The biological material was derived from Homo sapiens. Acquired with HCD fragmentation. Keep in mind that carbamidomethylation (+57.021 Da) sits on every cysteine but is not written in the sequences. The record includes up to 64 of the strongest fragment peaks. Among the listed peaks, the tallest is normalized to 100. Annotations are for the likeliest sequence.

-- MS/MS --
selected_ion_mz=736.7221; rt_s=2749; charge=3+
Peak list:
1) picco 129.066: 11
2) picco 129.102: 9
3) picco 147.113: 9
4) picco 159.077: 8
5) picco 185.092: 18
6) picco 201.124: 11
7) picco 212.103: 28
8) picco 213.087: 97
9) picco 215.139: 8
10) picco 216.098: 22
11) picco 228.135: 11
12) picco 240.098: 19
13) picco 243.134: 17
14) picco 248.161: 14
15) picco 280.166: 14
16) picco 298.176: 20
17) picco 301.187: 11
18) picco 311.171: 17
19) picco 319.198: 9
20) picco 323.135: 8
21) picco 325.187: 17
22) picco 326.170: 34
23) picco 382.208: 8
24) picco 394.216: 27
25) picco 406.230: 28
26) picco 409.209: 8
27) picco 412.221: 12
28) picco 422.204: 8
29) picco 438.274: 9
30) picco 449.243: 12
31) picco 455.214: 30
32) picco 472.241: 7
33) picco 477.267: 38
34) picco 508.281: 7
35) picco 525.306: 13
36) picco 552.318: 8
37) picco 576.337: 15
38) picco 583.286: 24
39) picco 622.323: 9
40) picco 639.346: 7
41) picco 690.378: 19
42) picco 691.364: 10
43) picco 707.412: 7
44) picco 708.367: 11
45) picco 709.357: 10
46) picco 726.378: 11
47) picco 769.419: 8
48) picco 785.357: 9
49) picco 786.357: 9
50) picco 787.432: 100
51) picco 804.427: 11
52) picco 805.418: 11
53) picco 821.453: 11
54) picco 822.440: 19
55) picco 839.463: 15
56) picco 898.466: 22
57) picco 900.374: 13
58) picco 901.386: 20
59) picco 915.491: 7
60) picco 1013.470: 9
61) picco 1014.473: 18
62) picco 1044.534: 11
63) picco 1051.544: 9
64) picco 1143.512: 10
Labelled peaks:
y1 +K: 147.113
y2 +T: 248.161
y3 +A: 319.198
y4 +S: 406.230
y5 +A: 477.267
y6 +V: 576.337
y7 +N: 690.378
y8 +P: 787.432
y8^2: 394.216
y9 +Q: 915.491
y10 +E: 1044.534
b2 +SP: 185.092
b3 +L: 298.176
b4 +N: 412.221
b5 +L: 525.306
b6 +N: 639.346
b7 +S: 726.378
b8 +I: 839.463
b10 +PD: 1051.544
y1-H2O: 129.102
y3-H2O: 301.187
y8-H2O: 769.419
y9-NH3: 898.466
y9-H2O^2: 449.243
b3-H2O: 280.166
b5-NH3: 508.281
b6-NH3: 622.323
b7-H2O: 708.367
b7-NH3: 709.357
b8-H2O: 821.453
b8-NH3: 822.440
internal AS: 159.077
internal SI: 201.124
internal PN: 212.103
internal PD: 213.087
internal IE-CO: 215.139
internal LN: 228.135
internal IE: 243.134
internal PNV: 311.171
internal PLN: 325.187
internal IPD: 326.170
internal PNVA: 382.208
internal PLNL: 438.274
internal PDIE: 455.214
internal PLNLN: 552.318
Likeliest peptide: SPLNLNSIPDIEQPNVASATK
Est. probability: 0.99
Could also be: nothing close
Mods: none
Elemental formula: C95H158N26O34
Error: +0.5 ppm
Intensity explained: 78%
Organism: Homo sapiens
Precursor neutral mass: 2207.144 Da
Residues whose order the peaks leave open: S1-P2, P9-D10